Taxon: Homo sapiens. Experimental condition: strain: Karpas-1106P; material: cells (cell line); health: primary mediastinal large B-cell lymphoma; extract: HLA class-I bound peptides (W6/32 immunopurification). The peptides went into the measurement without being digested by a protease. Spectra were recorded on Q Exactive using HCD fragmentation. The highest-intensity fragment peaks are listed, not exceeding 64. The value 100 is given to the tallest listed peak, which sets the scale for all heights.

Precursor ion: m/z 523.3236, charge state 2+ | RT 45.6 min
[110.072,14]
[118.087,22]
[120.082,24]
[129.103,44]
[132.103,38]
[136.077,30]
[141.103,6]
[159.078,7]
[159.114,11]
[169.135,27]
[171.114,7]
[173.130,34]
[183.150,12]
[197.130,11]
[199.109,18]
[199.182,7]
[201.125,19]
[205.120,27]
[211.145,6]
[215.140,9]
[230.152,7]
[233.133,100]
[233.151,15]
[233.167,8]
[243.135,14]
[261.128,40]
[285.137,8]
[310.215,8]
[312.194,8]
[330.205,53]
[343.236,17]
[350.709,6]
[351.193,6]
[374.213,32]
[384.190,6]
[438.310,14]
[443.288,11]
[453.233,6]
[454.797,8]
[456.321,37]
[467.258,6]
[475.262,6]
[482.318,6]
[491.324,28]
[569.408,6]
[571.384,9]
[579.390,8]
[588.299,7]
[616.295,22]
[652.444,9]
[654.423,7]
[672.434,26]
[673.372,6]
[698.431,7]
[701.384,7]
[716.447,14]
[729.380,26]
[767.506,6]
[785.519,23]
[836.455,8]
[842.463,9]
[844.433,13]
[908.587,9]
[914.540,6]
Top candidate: M[+15.9949]LLTKLPTI 99%
Modifications: oxidation on M1; Precursor error: +7.0 ppm; Backbone bonds with an ion: 7 of 8; Protein's organism: Homo sapiens; Measured neutral mass: 1044.633 Da
Ion assignments: 132.103 is y1, 233.151 is y2, 330.205 is y3, 443.288 is y4, 571.384 is y5, 672.434 is y6, 785.519 is y7, 261.128 is b2, 374.213 is b3, 475.262 is b4, 716.447 is b6, 914.540 is b8, 215.140 is y2-H2O, 312.194 is y3-H2O, 654.423 is y6-H2O, 767.506 is y7-H2O, 197.130 is b2-CH4SO, 310.215 is b3-CH4SO, 652.444 is b6-CH4SO, 698.431 is b6-H2O, 233.133 is a2, 491.324 is precursor-CH4SO++, 343.236 is int LTK, 456.321 is int LLTK